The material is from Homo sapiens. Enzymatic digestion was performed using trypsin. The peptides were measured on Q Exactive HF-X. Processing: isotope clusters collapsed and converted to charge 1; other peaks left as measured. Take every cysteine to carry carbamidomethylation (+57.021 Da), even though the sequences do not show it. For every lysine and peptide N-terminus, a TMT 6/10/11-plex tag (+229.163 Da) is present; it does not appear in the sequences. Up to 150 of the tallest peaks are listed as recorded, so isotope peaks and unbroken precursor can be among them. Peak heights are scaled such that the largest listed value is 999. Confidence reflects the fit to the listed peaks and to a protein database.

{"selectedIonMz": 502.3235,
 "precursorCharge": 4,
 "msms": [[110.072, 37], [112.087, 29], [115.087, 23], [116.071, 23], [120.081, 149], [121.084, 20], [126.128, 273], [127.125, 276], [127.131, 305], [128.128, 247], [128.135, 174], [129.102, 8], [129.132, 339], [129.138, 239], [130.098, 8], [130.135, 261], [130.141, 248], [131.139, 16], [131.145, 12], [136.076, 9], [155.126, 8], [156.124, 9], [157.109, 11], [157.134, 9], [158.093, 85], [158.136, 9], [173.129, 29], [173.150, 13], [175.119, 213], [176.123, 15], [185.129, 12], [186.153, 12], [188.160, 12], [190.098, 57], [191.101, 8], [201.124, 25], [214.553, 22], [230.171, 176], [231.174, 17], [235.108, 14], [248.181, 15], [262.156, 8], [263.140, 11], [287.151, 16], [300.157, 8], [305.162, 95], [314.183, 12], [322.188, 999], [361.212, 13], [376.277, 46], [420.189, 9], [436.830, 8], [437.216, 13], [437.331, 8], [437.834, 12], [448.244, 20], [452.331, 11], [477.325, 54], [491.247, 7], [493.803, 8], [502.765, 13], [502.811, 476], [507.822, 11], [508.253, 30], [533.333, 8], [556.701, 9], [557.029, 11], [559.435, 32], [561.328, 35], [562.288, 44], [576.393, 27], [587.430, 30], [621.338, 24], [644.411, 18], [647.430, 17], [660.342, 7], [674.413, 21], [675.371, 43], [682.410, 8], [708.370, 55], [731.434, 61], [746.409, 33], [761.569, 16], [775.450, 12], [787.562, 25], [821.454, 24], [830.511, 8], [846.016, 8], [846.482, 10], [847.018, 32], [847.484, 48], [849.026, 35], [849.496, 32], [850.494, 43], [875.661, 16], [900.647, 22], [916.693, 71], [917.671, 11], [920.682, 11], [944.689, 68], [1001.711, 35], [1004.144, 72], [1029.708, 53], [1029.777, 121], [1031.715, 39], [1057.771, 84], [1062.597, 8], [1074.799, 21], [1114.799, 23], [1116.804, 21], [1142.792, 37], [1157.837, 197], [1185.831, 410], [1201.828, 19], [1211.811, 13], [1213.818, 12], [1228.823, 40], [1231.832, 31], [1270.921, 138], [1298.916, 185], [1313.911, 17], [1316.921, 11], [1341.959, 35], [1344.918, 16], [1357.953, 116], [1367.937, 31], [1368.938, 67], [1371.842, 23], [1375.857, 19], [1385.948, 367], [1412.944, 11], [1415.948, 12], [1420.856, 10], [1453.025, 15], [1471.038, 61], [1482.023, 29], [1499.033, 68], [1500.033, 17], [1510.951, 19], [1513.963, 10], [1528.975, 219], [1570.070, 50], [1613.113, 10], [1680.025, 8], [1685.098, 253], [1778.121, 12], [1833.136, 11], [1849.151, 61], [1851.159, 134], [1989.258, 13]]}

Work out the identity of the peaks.
immonium R-NH3 112.087, immonium F 120.081, immonium F iso1 121.084, reporter ion 126.128, reporter ion 127.125, reporter ion 127.131, reporter ion 128.128, reporter ion 128.135, reporter ion 129.132, reporter ion 129.138, reporter ion 130.135, reporter ion 130.141, reporter ion 131.139, reporter ion 131.145, y(1)-H2O 157.109, internal-LA-CO 157.134, y(1)-NH3 158.093, internal-LS-CO 173.129, y(1) 175.119, y(1) iso1 176.123, internal-LA 185.129, internal-LS 201.124, tag ion 230.171, tag ion iso1 231.174, internal-LAD 300.157, y(2)-NH3 305.162, y(2) 322.188, y(3)-NH3 420.189, y(3) 437.216, y(4) 508.253, a(1) 559.435, b(1) 587.430, y(5) 621.338, y(6) 708.370, y(7) 821.454, a(2) 916.693, b(2) 944.689, a(3) 1029.777, b(3) 1057.771, y(9) 1062.597, a(4) 1157.837, b(4) 1185.831, a(5) 1270.921, b(5) 1298.916, a(6) 1357.953, b(6)-H2O 1367.937, b(6) 1385.948, a(7) 1471.038, b(7) 1499.033, b(7) iso1 1500.033, b(8) 1570.070, b(9) 1685.098

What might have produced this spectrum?
KKLQLSLADFR - confident

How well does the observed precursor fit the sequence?
The theoretical m/z is 502.3237, which gives an error of -0.4 ppm.

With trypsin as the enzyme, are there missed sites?
2, after K1 and K2.

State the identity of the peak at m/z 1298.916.
m/z 1298.916, ion b(5), the first 5 residues (KKLQL), charge 1+.